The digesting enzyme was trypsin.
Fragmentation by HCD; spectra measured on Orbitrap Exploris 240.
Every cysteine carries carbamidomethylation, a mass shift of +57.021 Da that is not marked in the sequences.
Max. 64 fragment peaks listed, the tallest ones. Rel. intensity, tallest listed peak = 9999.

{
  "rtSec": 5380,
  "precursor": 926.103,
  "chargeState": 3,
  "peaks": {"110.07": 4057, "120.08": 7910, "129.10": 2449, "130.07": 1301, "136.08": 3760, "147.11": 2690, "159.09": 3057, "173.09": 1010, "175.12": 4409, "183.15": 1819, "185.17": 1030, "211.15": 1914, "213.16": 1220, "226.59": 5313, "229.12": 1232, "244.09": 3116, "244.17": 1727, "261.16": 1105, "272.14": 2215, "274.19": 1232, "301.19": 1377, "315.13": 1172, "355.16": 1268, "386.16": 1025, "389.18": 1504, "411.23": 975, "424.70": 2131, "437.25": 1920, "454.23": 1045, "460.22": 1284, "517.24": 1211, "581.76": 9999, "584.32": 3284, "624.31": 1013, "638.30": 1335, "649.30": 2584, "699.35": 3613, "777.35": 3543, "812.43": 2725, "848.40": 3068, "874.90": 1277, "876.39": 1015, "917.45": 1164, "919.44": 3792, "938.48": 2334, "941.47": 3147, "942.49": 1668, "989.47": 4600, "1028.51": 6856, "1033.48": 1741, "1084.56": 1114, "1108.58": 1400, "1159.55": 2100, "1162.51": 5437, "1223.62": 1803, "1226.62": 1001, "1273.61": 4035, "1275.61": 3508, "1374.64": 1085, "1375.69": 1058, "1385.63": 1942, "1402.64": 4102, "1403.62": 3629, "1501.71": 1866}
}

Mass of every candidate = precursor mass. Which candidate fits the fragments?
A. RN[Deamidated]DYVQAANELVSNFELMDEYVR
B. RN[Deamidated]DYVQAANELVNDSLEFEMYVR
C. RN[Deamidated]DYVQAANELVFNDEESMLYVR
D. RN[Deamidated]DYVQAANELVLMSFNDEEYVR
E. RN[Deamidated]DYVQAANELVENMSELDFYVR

E, which is RN[Deamidated]DYVQAANELVENMSELDFYVR.

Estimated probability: 95%
Peaks accounted for: immonium F at 120.08, immonium Y at 136.08, y1+ at 175.12, int(LV-CO) at 185.17, int(LV) at 213.16, int(VE) at 229.12, int(NE) at 244.09, b2+ at 272.14, y2+ at 274.19, int(ANE) at 315.13, b6++ at 389.18, b7++ at 424.70, y3+ at 437.25, b8++ at 460.22, b9++ at 517.24, b10++ at 581.76, y4+ at 584.32, b11++ at 638.30, b5+ at 649.30, y5+ at 699.35, b6+ at 777.35, y6+ at 812.43, b7+ at 848.40, b15++ at 874.90, b8+ at 919.44, y7+ at 941.47, y8+ at 1028.51, b9+ at 1033.48, y9+ at 1159.55, b10+ at 1162.51, y10+ at 1273.61, b11+ at 1275.61, b12+ at 1374.64, y11-NH3+ at 1385.63, y11+ at 1402.64, y12+ at 1501.71